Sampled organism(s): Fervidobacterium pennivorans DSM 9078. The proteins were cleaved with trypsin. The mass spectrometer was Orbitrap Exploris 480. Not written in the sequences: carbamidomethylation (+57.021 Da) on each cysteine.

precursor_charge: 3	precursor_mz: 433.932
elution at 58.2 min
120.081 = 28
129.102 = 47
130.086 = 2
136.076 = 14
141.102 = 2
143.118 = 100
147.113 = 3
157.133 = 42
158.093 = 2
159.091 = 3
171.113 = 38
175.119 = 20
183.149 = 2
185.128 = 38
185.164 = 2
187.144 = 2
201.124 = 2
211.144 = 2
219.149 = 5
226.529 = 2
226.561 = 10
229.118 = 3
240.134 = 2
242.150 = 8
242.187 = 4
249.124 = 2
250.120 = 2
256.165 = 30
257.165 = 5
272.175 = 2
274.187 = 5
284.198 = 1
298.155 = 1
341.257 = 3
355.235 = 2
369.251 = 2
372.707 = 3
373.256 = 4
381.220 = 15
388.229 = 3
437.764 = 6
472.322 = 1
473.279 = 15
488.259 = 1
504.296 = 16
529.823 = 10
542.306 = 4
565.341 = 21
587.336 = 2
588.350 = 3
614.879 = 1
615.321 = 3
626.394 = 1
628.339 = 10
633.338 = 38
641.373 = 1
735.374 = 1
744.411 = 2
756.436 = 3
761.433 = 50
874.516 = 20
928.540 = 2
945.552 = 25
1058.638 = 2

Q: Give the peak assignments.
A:
175.119 y1 +R
274.187 y2 +V
373.256 y3 +V
504.296 y4 +M
633.338 y5 +E
761.433 y6 +K
381.220 y6 2+
874.516 y7 +I
437.764 y7 2+
945.552 y8 +A
473.279 y8 2+
1058.638 y9 +L
529.823 y9 2+
565.341 y10 2+ +A
614.879 y11 2+ +V
171.113 b2 +AV
242.150 b3 +A
355.235 b4 +L
158.093 y1-NH3
744.411 y6-NH3
372.707 y6-NH3 2+
143.118 a2
157.133 internal-AL-CO
185.128 internal-AL
242.187 internal-IK
256.165 internal-ALA
284.198 internal-VAL
369.251 internal-ALAI

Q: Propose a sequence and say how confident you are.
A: AVALAIKEMVVR [99%]

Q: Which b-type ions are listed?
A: b2, b3 and b4.